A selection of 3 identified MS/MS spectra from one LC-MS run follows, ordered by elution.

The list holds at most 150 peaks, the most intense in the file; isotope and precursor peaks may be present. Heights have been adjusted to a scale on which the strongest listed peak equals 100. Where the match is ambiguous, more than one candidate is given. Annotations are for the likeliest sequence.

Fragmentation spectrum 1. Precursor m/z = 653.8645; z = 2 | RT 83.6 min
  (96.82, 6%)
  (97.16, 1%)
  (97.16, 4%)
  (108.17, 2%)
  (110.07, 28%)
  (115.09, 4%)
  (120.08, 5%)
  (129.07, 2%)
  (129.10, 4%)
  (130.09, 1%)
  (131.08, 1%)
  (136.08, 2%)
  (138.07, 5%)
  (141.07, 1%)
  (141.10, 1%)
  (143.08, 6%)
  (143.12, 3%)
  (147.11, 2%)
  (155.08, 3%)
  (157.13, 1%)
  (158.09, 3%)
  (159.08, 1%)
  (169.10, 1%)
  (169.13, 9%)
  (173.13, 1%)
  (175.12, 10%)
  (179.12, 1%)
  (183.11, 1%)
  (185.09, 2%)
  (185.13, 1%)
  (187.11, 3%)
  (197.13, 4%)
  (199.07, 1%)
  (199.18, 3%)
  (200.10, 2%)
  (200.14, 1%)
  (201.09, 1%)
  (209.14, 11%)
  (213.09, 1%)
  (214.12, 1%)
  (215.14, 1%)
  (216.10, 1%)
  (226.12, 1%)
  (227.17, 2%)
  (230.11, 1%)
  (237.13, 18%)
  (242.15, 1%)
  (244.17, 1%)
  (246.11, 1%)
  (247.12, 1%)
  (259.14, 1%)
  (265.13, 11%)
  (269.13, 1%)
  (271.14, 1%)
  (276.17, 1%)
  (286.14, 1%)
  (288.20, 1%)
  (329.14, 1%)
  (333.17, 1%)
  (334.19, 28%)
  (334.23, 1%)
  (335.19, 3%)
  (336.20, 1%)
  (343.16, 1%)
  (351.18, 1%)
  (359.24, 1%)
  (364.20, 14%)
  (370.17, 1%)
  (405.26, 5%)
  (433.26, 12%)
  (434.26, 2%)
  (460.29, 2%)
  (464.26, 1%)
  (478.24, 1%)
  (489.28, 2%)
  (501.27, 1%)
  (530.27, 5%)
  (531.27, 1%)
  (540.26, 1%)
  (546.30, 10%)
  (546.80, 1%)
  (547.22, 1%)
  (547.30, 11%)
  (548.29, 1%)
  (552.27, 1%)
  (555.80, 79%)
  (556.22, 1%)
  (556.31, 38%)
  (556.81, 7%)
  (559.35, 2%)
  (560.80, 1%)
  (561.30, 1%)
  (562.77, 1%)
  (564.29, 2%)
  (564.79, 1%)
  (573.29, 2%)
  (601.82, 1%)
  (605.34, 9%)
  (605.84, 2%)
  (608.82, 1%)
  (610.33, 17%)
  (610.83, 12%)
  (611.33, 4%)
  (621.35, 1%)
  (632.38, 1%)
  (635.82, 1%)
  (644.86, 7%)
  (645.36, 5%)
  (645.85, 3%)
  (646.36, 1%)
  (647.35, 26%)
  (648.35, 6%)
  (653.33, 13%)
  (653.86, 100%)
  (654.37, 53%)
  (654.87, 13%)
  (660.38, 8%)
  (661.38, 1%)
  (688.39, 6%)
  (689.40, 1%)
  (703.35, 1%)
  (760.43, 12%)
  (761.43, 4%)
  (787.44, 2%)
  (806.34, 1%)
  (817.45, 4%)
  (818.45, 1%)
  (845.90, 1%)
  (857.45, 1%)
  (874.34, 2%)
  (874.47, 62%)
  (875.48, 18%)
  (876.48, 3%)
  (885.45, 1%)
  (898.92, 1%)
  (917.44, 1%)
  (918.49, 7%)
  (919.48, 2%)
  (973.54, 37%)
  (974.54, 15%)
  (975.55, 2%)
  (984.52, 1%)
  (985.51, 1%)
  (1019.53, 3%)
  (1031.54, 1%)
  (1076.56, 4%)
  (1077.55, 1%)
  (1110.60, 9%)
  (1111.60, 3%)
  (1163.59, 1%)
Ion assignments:
110.07 H immonium
131.08 int(TG-CO)
141.07 int(TG-H2O)
158.09 y1-NH3
159.08 int(TG)
169.13 a2
175.12 y1
179.12 b2-H2O
197.13 b2
209.14 int(VH-CO)
214.12 int(VN)
215.14 int(IT)
216.10 int(TGG)
237.13 int(VH)
259.14 y2-NH3
271.14 int(GGGV)
276.17 y2
334.19 b3
335.19 b3 iso1
336.20 int(VHV)
351.18 int(HVN)
405.26 a4
433.26 b4
434.26 b4 iso1
464.26 int(HVNI)
489.28 y5
530.27 b5-NH3
531.27 b5-NH3 iso1
546.30 y6
547.30 b5
555.80 y11++
556.31 y11++ iso1
556.81 y11++ iso2
605.34 y12++
605.84 y12++ iso1
644.86 prec-H2O++
645.36 prec-H2O++ iso1
647.35 y7
648.35 y7 iso1
653.86 prec++
654.37 prec++ iso1
654.87 prec++ iso2
660.38 b6
661.38 b6 iso1
760.43 y8
761.43 y8 iso1
874.47 y9
875.48 y9 iso1
876.48 y9 iso2
973.54 y10
974.54 y10 iso1
975.55 y10 iso2
1110.60 y11
1111.60 y11 iso1
Top candidate: PVHVNITGGGVTR
Match confidence: 99%

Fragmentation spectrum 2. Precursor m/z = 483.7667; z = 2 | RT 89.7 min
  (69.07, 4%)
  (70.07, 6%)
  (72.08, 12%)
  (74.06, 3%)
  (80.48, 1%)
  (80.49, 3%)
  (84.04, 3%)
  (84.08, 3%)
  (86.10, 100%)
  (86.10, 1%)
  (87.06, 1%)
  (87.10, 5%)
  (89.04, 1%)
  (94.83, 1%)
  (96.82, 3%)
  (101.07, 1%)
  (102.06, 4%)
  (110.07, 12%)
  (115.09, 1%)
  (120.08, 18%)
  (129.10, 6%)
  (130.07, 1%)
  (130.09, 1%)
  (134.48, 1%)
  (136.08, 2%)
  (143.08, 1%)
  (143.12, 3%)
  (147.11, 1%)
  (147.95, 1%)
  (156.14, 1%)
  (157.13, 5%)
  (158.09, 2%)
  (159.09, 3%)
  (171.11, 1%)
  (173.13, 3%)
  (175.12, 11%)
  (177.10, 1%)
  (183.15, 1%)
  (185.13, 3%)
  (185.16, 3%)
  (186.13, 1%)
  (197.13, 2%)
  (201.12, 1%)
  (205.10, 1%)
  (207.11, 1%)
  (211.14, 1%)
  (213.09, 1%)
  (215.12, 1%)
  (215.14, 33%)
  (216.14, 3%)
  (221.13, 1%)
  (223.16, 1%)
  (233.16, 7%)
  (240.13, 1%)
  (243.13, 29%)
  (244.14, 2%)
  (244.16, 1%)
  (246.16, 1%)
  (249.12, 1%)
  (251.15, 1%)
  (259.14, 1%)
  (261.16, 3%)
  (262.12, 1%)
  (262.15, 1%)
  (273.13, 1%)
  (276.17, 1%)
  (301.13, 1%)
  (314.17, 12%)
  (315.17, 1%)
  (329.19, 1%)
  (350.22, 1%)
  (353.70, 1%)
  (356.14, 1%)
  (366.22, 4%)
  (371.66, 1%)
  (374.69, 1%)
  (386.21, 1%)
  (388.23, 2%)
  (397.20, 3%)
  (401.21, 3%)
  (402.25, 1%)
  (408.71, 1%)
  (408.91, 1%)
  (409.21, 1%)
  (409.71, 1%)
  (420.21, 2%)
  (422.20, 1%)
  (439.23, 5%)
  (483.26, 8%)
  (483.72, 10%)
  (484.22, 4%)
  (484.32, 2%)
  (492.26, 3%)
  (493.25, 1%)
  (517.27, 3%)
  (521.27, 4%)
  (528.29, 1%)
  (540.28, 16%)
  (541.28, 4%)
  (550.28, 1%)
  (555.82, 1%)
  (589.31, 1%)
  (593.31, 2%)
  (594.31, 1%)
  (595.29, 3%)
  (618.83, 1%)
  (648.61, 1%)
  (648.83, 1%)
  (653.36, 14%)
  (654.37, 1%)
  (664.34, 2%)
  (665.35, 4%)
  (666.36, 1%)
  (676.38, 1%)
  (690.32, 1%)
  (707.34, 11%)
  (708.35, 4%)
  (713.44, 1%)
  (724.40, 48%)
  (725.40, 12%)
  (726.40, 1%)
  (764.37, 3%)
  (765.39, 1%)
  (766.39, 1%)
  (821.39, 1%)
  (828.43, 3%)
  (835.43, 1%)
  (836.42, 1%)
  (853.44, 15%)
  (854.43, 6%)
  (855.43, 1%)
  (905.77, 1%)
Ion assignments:
74.06 T immonium
84.04 E-H2O immonium
86.10 L/I immonium
87.10 L/I immonium iso1
102.06 E immonium
136.08 Y immonium
157.13 int(AL-CO)
158.09 y1-NH3
175.12 y1
185.13 int(AL)
186.13 int(AL) iso1
215.14 a2
216.14 a2 iso1
243.13 b2
244.14 b2 iso1
259.14 y2-NH3
276.17 y2
314.17 b3
315.17 b3 iso1
353.70 y6-H2O++
422.20 y3-NH3
439.23 y3
540.28 y4
541.28 y4 iso1
653.36 y5
654.37 y5 iso1
724.40 y6
725.40 y6 iso1
726.40 y6 iso2
835.43 y7-H2O
836.42 y7-H2O iso1
853.44 y7
Top candidate: IEALTYTR
Match confidence: 99%

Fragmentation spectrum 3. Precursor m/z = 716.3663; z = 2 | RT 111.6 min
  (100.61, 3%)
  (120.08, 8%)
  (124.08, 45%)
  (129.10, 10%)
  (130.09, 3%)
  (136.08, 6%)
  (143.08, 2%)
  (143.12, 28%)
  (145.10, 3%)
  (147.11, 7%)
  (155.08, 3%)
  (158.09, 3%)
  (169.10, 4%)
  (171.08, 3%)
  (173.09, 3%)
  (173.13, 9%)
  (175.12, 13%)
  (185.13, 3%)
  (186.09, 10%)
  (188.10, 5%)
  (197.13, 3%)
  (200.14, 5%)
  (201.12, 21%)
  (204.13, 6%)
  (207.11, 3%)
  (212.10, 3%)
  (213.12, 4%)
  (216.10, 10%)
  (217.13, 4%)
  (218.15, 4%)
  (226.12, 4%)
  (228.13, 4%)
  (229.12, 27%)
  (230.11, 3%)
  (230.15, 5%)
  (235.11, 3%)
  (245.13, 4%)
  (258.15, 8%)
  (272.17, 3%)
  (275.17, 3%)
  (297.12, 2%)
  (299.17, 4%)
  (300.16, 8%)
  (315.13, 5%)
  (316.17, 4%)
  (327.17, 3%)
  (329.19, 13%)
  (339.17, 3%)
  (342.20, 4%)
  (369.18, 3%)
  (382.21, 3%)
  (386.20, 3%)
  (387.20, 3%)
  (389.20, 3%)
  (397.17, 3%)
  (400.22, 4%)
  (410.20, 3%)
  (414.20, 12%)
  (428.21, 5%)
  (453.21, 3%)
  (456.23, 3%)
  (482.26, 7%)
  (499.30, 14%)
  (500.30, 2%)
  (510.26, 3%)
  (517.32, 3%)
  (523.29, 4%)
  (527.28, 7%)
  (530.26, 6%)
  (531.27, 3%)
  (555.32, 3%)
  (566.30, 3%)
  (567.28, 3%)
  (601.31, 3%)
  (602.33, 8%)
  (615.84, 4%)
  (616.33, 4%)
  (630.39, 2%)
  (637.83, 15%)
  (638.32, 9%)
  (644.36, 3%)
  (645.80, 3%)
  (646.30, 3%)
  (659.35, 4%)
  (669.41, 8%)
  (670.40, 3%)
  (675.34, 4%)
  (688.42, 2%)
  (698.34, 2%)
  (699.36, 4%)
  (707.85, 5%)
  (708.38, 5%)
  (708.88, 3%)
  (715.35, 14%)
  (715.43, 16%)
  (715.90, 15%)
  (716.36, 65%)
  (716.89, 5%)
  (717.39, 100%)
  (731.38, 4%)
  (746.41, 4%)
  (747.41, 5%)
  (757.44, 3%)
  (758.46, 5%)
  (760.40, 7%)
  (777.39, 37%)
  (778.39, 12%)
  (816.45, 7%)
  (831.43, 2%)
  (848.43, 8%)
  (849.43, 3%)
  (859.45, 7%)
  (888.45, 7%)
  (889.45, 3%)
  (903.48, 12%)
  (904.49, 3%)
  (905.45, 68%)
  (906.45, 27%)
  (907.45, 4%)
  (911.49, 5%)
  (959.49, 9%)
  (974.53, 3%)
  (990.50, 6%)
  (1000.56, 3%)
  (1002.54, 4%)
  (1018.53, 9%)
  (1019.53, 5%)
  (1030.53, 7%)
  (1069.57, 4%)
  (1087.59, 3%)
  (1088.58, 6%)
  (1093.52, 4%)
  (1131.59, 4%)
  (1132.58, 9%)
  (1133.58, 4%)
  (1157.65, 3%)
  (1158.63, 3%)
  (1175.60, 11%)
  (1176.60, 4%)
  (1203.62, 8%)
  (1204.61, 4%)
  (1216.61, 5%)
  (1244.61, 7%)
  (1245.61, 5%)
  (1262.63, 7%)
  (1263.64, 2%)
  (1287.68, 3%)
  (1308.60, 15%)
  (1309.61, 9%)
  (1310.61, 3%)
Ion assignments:
136.08 Y immonium
158.09 y1-NH3
175.12 y1
201.12 a2
226.12 int(GAP)
229.12 b2
297.12 int(EAN-H2O)
299.17 int(ANI)
300.16 b3
315.13 int(EAN)
386.20 a4
389.20 y6++
397.17 b4-NH3
414.20 b4
428.21 int(EANI)
453.21 y3
527.28 b5
567.28 b6-NH3
707.85 prec-NH3++
716.36 prec++
777.39 y6
778.39 y6 iso1
848.43 y7
849.43 y7 iso1
905.45 y8
906.45 y8 iso1
907.45 y8 iso2
1018.53 y9
1019.53 y9 iso1
1132.58 y10
1133.58 y10 iso1
1203.62 y11
Top candidate: VEANIGAPQVS(+27.99)YR
Match confidence: 85%

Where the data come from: Enzyme used for proteolysis: trypsin. Instrument = Q Exactive; fragmentation = HCD.